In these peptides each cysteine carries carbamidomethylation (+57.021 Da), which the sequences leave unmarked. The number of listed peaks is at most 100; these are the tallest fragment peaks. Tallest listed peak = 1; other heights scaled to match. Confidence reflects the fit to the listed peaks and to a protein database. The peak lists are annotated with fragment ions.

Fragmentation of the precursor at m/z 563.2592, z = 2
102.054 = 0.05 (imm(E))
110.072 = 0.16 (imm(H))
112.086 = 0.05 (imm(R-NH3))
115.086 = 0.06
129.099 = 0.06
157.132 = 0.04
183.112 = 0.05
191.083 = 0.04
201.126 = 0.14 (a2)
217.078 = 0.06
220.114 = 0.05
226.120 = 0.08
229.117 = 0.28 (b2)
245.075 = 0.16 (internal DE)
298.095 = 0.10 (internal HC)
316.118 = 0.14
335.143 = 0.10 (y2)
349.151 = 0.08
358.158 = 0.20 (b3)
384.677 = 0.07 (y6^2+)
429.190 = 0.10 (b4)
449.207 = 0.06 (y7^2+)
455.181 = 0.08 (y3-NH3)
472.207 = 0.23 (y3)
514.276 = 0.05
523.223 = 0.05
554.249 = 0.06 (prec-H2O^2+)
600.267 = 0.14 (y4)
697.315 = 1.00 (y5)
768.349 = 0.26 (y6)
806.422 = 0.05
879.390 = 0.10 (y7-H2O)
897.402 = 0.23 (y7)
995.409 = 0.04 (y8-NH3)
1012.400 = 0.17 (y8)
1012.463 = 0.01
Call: LDEAPQHCR, 99%
Modifications: only the fixed ones | Elemental formula: C45H72N16O16S | Theoretical neutral mass: 1124.5033 Da | Intensity explained: 82% | Precursor neutral mass: 1124.504 Da | Termini: one end was not made by the enzyme | Residues whose order the peaks leave open: C8-R9

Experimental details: The study asks how abscisic acid signalling through protein phosphorylation changes during after-ripening, when barley seed dormancy is lost. Phosphoproteomes of embryos from barley grains were compared. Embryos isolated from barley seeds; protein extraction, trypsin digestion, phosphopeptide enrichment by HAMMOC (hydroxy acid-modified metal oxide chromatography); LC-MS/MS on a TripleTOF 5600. Conditions of this sample: organism: Hordeum vulgare; material: seed embryo; extract: phosphopeptide enrichment (HAMMOC). Digestion protease: trypsin. MS instrument: TripleTOF 5600.